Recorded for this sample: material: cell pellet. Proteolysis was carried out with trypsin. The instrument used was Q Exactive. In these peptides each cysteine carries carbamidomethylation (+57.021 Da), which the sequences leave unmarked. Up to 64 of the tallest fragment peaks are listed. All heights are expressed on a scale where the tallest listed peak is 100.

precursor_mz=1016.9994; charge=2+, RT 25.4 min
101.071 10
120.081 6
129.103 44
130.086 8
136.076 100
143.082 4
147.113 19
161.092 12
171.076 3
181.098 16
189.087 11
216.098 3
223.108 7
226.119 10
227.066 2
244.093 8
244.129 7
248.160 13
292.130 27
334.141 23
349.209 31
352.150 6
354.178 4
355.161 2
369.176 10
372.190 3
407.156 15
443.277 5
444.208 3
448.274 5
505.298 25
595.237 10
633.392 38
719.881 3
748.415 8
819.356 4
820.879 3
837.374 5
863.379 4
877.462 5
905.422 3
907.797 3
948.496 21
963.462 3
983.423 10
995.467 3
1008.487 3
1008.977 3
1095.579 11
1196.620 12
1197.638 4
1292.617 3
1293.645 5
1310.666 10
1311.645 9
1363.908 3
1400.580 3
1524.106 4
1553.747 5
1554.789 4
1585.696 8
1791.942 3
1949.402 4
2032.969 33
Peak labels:
136.08 Y immonium
129.10 y1-H2O
633.39 y6
349.21 y3
292.13 int. YQ
505.30 y5
334.14 b3-H2O
948.50 y9
147.11 y1
407.16 int. YQD
248.16 y2
1196.62 y11
161.09 a2
1095.58 y10
189.09 b2
101.07 Q immonium
1310.67 y12
595.24 b5
244.09 int. QD
748.42 y7
1585.70 b14
130.09 y1-NH3
244.13 int. DK
352.15 b3
120.08 F immonium
837.37 b7
448.27 y4
877.46 y8
1293.65 y12-NH3
819.36 b7-H2O
216.10 int. NT
1400.58 b12
719.88 y13²⁺
171.08 b2-H2O
1008.49 prec-NH3²⁺
372.19 int. QDK
444.21 int. AEDK
ID: TSYQDKNTFAEDKGVTTK
Estimated probability: 0.99
Theoretical neutral mass: 2031.9749 Da
Precursor error: +4.6 ppm
Intensity explained: 76%
Cleavages seen: 15 of 17
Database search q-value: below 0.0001
Observed mass: 2031.984 Da
Order not fixed by the main ion series: T1-S2, Q4-D5